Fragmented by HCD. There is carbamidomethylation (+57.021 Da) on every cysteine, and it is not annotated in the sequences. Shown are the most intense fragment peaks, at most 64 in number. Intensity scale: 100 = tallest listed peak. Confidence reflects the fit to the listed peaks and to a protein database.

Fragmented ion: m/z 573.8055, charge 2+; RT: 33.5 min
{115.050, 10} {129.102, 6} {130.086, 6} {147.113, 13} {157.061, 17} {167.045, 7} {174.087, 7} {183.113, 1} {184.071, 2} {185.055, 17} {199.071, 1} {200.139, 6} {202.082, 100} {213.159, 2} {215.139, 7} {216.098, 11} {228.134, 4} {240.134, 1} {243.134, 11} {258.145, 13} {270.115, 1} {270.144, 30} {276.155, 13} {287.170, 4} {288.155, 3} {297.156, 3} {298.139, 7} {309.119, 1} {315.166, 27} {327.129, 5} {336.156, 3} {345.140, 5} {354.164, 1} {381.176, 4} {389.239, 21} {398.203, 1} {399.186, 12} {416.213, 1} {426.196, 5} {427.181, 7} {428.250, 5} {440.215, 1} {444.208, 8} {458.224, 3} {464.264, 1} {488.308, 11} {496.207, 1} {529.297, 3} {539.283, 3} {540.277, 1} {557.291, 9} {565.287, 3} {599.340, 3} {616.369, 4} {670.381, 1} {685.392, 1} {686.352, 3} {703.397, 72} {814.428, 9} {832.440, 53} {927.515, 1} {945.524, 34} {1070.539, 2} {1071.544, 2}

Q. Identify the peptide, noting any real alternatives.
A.
1. SNLESQVLEK 99%

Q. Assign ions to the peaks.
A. y1 at 147.113 | y2 at 276.155 | y3 at 389.239 | y4 at 488.308 | y5 at 616.369 | y6 at 703.397 | y7 at 832.440 | y8 at 945.524 | b2 at 202.082 | b3 at 315.166 | b4 at 444.208 | y1-H2O at 129.102 | y1-NH3 at 130.086 | y2-H2O at 258.145 | y5-NH3 at 599.340 | y6-H2O at 685.392 | y7-H2O at 814.428 | y8-H2O at 927.515 | y8-H2O 2+ at 464.264 | b2-H2O at 184.071 | b2-NH3 at 185.055 | b3-H2O at 297.156 | b3-NH3 at 298.139 | b4-H2O at 426.196 | b4-NH3 at 427.181 | a2 at 174.087 | a3 at 287.170 | a4 at 416.213 | precursor-NH3 2+ at 565.287 | int. NL-CO at 200.139 | int. VL at 213.159 | int. LE-CO at 215.139 | int. SQ at 216.098 | int. NL at 228.134 | int. LE at 243.134 | int. ESQ-H2O at 327.129 | int. ESQ at 345.140 | int. SQVL at 428.250 | int. LESQ at 458.224

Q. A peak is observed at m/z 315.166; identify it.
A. Ion: b3. m/z: 315.166. Corresponds to the first 3 residues (SNL), charge 1+.

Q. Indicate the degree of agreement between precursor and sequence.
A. m/z (calc) = 573.8037; error = +3.2 ppm.